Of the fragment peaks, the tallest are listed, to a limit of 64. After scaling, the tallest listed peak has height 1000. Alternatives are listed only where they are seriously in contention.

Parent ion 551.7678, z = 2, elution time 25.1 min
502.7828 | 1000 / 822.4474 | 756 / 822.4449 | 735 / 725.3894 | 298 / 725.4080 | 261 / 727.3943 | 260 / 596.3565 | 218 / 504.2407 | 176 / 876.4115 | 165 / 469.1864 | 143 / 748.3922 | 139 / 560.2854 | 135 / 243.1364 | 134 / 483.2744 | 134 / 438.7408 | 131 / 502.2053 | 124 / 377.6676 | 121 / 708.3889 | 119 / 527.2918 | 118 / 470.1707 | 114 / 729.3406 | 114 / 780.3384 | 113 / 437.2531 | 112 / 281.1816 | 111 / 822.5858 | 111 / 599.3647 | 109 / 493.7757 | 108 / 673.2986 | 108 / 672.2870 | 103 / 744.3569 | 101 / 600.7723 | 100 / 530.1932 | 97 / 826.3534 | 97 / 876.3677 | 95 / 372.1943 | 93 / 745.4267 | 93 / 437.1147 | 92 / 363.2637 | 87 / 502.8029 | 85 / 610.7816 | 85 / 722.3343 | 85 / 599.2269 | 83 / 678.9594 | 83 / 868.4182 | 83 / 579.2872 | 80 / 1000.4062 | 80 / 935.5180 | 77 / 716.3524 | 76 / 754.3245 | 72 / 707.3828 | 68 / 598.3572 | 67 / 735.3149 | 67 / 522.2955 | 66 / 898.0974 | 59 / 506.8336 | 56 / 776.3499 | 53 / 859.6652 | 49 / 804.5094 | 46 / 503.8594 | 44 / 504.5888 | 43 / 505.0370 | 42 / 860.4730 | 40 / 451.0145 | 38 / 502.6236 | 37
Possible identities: {"S(+79.97)LPELAQHK": "99%"}
Modified residues: phosphorylation on S1
Formula: C45H76N13O17P
Calculated mass: 1101.5220 Da
Error: -0.8 ppm
Cleavages seen: 5 of 8
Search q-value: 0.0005
Protein: BLOC-1-related complex subunit 8 (BORCS8, Q96FH0)
Protein positions: 42-50
Taxon: Homo sapiens
Measured neutral mass: 1101.521 Da
Peak identities: 483.2744 is y4, 502.7828 is parent-H3PO4²⁺, 522.2955 is b5-H3PO4, 596.3565 is y5, 673.2986 is b6-H2O, 707.3828 is y6-H2O, 725.3894 is y6, 822.4474 is y7, 935.5180 is y8

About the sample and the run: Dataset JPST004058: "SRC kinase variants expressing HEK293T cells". Organism of origin: Homo sapiens. Conditions of this sample: strain: HEK293T; material: cell lysate; extract: TiO2 phosphopeptide enrichment. Protease: trypsin.